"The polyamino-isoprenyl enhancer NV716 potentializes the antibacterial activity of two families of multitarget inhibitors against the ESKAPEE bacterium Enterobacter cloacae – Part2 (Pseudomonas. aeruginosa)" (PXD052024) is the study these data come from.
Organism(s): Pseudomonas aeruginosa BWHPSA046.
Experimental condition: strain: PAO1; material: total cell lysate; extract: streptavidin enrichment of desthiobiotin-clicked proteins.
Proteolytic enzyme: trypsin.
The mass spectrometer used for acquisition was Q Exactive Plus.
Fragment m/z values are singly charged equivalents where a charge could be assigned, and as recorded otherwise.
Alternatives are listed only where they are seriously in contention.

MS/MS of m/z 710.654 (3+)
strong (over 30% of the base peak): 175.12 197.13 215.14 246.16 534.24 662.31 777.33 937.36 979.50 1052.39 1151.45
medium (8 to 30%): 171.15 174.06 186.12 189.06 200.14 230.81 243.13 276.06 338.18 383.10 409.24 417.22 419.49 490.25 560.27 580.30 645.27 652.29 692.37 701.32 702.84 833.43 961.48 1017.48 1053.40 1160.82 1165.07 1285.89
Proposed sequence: ELAIHTWQVDC[+57.0215]DQC[+57.0215]QAR, 99%
Elemental formula: C88H136N28O30S2 | Intensity explained: 65% | Cleavages seen: 9 of 16 | Observed mass: 2128.940 Da
Matched peaks: 175.12 y1, 246.16 y2, 534.24 y4, 662.31 y5, 777.33 y6, 937.36 y7, 1052.39 y8, 1151.45 y9, 243.13 b2, 979.50 b8, 490.25 b8++, 645.27 y5-NH3, 409.24 b4-H2O, 833.43 b7-H2O, 417.22 b7-H2O++, 961.48 b8-H2O, 215.14 a2, 276.06 int DC[+57.0215]